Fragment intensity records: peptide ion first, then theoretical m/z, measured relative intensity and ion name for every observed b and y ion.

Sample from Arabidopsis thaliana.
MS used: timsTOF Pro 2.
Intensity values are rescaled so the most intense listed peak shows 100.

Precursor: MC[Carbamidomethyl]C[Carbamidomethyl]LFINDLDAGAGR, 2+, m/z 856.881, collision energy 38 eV
431.236/82[y5]  452.109/58[b3]
546.263/32[y6]  565.193/61[b4]
659.347/40[y7]  712.262/34[b5]
774.374/35[y8]  825.346/28[b6]
888.417/100[y9]  1001.501/35[y10]
1054.416/45[b8]  1148.569/80[y11]
1261.654/65[y12]  1421.684/40[y13]

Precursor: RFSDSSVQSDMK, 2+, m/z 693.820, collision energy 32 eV
278.153/96[y2]  480.212/87[y4]
506.236/100[b4]  593.268/77[b5]
608.271/81[y5]  680.300/78[b6]
779.368/36[b7]  881.403/94[y8]
907.427/60[b8]  1109.486/35[b10]

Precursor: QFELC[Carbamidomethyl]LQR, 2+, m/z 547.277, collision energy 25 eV
405.177/100[b3]  416.262/53[y3]
518.261/41[b4]  576.292/19[y4]
689.376/88[y5]  818.419/95[y6]
965.487/63[y7]

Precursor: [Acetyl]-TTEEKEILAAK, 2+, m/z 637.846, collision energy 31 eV
289.187/100[y3]  374.156/65[b3]
402.271/58[y4]  503.198/54[b4]
644.398/41[y6]  760.336/18[b6]
873.420/41[b7]  986.504/45[b8]

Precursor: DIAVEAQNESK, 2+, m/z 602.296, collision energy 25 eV
300.155/85[b3]  399.224/75[b4]
477.230/47[y4]  528.266/55[b5]
599.304/54[b6]  605.289/64[y5]
676.326/35[y6]  805.369/100[y7]
904.437/39[y8]  975.474/59[y9]

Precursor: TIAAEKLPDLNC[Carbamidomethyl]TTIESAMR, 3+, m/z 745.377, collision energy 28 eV
357.213/40[b4]  377.197/60[y3]
464.229/48[y4]  534.744/66[y9^2+]
583.824/75[b11^2+]  591.766/100[y10^2+]
593.271/27[y5]  614.351/43[b6]
663.840/60[b12^2+]  706.355/81[y6]
727.435/20[b7]  764.887/75[b14^2+]
807.403/56[y7]  874.937/43[y15^2+]
908.451/56[y8]  939.515/21[b9]
1010.496/82[y18^2+]  1052.599/38[b10]
1068.481/39[y9]  1166.642/15[b11]
1182.524/5[y10]